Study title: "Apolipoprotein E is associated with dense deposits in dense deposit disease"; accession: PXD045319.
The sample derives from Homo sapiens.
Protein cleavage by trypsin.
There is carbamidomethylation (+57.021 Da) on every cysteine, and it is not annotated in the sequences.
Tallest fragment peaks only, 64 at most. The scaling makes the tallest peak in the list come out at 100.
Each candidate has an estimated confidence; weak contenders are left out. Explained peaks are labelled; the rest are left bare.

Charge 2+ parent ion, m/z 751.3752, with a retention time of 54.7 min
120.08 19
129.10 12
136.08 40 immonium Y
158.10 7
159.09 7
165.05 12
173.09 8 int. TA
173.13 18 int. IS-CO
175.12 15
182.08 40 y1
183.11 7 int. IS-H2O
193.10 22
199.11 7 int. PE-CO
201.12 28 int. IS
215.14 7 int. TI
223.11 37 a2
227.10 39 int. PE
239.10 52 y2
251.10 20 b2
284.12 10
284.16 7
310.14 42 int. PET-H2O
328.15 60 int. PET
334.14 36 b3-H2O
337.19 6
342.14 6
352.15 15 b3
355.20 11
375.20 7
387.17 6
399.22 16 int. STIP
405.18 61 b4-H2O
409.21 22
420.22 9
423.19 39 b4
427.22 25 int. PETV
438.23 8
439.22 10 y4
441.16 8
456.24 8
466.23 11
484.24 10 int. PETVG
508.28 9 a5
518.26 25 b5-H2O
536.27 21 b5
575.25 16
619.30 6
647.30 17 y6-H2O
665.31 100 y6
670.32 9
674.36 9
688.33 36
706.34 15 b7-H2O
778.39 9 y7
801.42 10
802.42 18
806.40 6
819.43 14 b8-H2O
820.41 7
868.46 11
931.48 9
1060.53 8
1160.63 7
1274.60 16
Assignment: SYTAISTIPETVGY
Estimated confidence: 0.99
Competing matches: nothing close
Modified residues: none | Elemental formula: C68H104N14O24 | Calculated mass: 1500.7348 Da | Error: +0.7 ppm | Explained intensity: 68% | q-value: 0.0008 | Source protein: Nidogen-1 (NID1, P14543) | Position in protein: 469-482 | Precursor neutral mass: 1500.736 Da | Cleavage: one end was not made by the enzyme | Residues whose order the peaks leave open: S1-Y2, S6-T7, P9-E10, T11-V12